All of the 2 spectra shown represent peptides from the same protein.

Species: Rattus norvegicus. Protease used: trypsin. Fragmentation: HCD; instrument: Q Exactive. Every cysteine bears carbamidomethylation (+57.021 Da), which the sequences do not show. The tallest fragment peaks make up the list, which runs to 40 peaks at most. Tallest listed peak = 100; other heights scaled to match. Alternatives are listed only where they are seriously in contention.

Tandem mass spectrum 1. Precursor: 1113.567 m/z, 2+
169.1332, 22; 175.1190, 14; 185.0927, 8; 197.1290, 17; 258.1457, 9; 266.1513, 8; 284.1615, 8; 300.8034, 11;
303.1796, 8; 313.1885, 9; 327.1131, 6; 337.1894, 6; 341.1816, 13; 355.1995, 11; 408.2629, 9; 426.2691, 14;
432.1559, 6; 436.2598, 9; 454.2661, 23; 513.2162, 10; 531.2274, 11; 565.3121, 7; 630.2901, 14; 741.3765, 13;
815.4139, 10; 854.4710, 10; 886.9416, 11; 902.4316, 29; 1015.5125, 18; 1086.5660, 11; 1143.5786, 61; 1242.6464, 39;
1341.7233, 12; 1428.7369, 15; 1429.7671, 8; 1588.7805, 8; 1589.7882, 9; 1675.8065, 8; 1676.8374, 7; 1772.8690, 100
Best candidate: LGSPVPSCSVVGAISSYYVQR - high, 99%
Assignments:
169.1332 internal PV-CO
175.1190 y1+
185.0927 internal SP
197.1290 internal PV
258.1457 b3+
266.1513 internal SPV-H2O
284.1615 internal SPV
303.1796 y2+
337.1894 b4-H2O+
341.1816 internal GSPV
355.1995 b4+
426.2691 a5+
432.1559 internal PSCS
436.2598 b5-H2O+
454.2661 b5+
531.2274 internal PSCSV
565.3121 y4+
630.2901 internal PSCSVV
815.4139 y6+
886.9416 y16++
902.4316 y7+
1015.5125 y8+
1086.5660 y9+
1143.5786 y10+
1242.6464 y11+
1341.7233 y12+
1428.7369 y13+
1588.7805 y14+
1589.7882 y14+ 13C
1675.8065 y15+
1772.8690 y16+

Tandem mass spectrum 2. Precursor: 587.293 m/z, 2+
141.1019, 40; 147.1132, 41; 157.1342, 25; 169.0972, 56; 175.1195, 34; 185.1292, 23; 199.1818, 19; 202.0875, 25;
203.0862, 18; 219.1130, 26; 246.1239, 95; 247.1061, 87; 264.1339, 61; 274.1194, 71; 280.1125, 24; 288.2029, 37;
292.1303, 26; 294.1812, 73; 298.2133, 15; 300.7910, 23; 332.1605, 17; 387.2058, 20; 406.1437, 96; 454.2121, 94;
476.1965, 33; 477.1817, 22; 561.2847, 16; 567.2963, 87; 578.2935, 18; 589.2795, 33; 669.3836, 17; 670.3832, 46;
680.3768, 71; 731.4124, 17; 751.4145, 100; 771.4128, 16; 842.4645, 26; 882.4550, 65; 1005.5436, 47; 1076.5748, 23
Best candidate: QYMALLCFK - high, 99%
Assignments:
147.1132 y1+
157.1342 internal AL-CO
185.1292 internal AL
203.0862 internal MA
264.1339 a2+
274.1194 b2-H2O+
292.1303 b2+
294.1812 y2+
298.2133 internal ALL
387.2058 internal LLC
406.1437 b3-NH3+
454.2121 y3+
476.1965 b4-H2O+
477.1817 b4-NH3+
567.2963 y4+
578.2935 p-H2O++
589.2795 b5-H2O+
680.3768 y5+
751.4145 y6+
882.4550 y7+

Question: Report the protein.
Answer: Xylulose kinase (Xylb, Q3MIF4).

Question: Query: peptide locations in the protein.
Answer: LGSPVPSCSVVGAISSYYVQR (245-265), QYMALLCFK (329-337).

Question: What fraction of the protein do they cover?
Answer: 6% coverage, from 30 of 536 residues.